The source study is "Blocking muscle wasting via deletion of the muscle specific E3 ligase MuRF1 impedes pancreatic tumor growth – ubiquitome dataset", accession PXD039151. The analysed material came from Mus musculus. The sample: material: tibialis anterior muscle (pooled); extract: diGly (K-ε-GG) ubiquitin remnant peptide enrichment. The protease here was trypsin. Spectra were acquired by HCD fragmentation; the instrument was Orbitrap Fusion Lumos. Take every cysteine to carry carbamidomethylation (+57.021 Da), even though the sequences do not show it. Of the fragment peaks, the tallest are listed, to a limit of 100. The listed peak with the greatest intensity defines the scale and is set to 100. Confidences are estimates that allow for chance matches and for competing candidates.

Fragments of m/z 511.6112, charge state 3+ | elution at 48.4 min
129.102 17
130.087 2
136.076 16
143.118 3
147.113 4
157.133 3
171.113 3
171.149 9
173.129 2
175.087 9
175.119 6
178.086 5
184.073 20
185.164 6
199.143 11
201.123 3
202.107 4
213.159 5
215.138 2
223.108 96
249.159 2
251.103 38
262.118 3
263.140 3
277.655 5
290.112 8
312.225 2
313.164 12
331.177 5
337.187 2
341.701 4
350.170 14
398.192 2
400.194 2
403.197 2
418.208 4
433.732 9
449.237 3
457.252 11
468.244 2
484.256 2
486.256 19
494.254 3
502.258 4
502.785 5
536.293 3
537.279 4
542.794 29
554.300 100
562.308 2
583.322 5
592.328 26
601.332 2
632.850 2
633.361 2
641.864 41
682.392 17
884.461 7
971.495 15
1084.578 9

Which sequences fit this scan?
1. SYVVLSW[+15.9949]KPPGQR, 0.90

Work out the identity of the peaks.
554.300 y5
223.108 a2
641.864 y11++
251.103 b2
542.794 y9++
592.328 y10++
486.256 y8++
682.392 y6
136.076 Imm-Y
971.495 y8
350.170 b3
199.143 internal VV
457.252 y4
171.149 internal VV-CO
1084.578 y9
290.112 internal SW[+15.9949]
884.461 y7
175.119 y1
185.164 internal VL-CO
331.177 internal W[+15.9949]K
277.655 y5++
213.159 internal VL
583.322 y10-H2O++
537.279 y5-NH3
418.208 internal SW[+15.9949]K
341.701 y6++
201.123 internal LS
449.237 b4
263.140 internal YV
262.118 internal SW[+15.9949]-CO
403.197 internal LSW[+15.9949]
633.361 y11-NH3++
312.225 internal VVL
173.129 internal LS-CO
562.308 b5
400.194 internal SW[+15.9949]K-H2O
632.850 y11-H2O++

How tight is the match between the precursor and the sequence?
Error in ppm: -1.9 (calculated m/z 511.6122).

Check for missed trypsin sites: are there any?
No missed sites.

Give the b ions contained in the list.
b2, b3, b4 and b5.

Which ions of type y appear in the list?
y1, y4, y5, y6, y7, y8, y9, y10 and y11.